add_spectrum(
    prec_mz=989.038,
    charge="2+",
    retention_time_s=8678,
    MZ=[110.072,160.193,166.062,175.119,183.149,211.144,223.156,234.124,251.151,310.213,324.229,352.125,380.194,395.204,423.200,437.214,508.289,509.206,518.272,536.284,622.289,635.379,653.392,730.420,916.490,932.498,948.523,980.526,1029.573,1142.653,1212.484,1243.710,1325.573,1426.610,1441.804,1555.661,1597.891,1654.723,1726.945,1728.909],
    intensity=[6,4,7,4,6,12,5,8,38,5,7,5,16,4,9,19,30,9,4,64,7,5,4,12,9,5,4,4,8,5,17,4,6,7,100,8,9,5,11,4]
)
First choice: LHEGVPTTLIADSAAAAAIR [near certain]
PTMs: none
Chemical formula: C86H145N25O28
Calculated monoisotopic mass: 1976.0691 Da
Bonds covered: 11 of 19
Species: Gallus gallus
Neutral mass: 1976.061 Da
Order not fixed by the main ion series: P6-T7, A11-D12, S13-I19
Peak annotations: 175.12 y1 | 730.42 y8 | 916.49 y10 | 1029.57 y11 | 1142.65 y12 | 1243.71 y13 | 1441.80 y15 | 1597.89 y17 | 1726.95 y18 | 932.50 y19 2+ | 251.15 b2 | 380.19 b3 | 437.21 b4 | 536.28 b5 | 948.52 b9 | 518.27 b5-H2O | 223.16 a2 | 508.29 a5 | 980.53 prec-NH3 2+ | 423.20 internal HEGV | 110.07 imm. H

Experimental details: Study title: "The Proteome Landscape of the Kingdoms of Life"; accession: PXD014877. The sample: organism: Gallus gallus; fraction: high-pH fraction 7. Proteins were digested with trypsin. Fragmentation: HCD; instrument: Q Exactive.